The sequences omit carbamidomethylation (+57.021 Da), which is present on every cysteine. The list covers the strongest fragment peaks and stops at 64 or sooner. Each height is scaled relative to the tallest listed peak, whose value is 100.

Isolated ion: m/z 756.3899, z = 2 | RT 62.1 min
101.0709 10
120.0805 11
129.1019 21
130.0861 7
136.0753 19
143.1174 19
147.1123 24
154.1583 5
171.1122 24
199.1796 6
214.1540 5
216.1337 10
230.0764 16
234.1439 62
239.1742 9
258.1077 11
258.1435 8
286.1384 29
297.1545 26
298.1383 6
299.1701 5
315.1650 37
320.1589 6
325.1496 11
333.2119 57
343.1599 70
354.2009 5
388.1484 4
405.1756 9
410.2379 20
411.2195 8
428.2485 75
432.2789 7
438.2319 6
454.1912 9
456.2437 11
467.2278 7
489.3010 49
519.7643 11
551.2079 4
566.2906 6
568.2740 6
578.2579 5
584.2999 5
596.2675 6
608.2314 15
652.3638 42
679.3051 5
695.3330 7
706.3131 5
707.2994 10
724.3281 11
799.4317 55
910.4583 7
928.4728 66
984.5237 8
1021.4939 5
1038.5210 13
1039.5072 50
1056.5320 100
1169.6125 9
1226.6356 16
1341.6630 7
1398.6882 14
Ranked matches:
1. LGDGIQEFYGVVSK (very high)
Precursor mass error: -1.0 ppm | Observed mass: 1510.765 Da | Residues the ladder does not order: none
Peak labels:
101.0709 10 Imm-Q
120.0805 11 Imm-F
129.1019 21 y1-H2O
130.0861 7 y1-NH3
136.0753 19 Imm-Y
143.1174 19 a2
147.1123 24 y1
154.1583 5 unassigned
171.1122 24 b2
199.1796 6 unassigned
214.1540 5 unassigned
216.1337 10 y2-H2O
230.0764 16 internal GDG
234.1439 62 y2
239.1742 9 unassigned
258.1077 11 internal QE
258.1435 8 a3
286.1384 29 b3
297.1545 26 unassigned
298.1383 6 unassigned
299.1701 5 internal GIQ
315.1650 37 a4
320.1589 6 internal YGV
325.1496 11 b4-H2O
333.2119 57 y3
343.1599 70 b4
354.2009 5 unassigned
388.1484 4 unassigned
405.1756 9 internal QEF
410.2379 20 unassigned
411.2195 8 unassigned
428.2485 75 a5
432.2789 7 y4
438.2319 6 b5-H2O
454.1912 9 unassigned
456.2437 11 b5
467.2278 7 internal FYGV
489.3010 49 y5
519.7643 11 y9-H2O(2+)
551.2079 4 unassigned
566.2906 6 b6-H2O
568.2740 6 unassigned
578.2579 5 unassigned
584.2999 5 b6
596.2675 6 unassigned
608.2314 15 unassigned
652.3638 42 y6
679.3051 5 unassigned
695.3330 7 b7-H2O
706.3131 5 unassigned
707.2994 10 unassigned
724.3281 11 unassigned
799.4317 55 y7
910.4583 7 y8-H2O
928.4728 66 y8
984.5237 8 unassigned
1021.4939 5 unassigned
1038.5210 13 y9-H2O
1039.5072 50 y9-NH3
1056.5320 100 y9
1169.6125 9 y10
1226.6356 16 y11
1341.6630 7 y12
1398.6882 14 y13

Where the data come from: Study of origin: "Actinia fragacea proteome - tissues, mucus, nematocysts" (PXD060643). The material is from Actinia fragacea. Sample details: material: nematocysts; extract: SDT buffer protein extract, trypsin digest. enzyme=trypsin. Run on Q Exactive HF.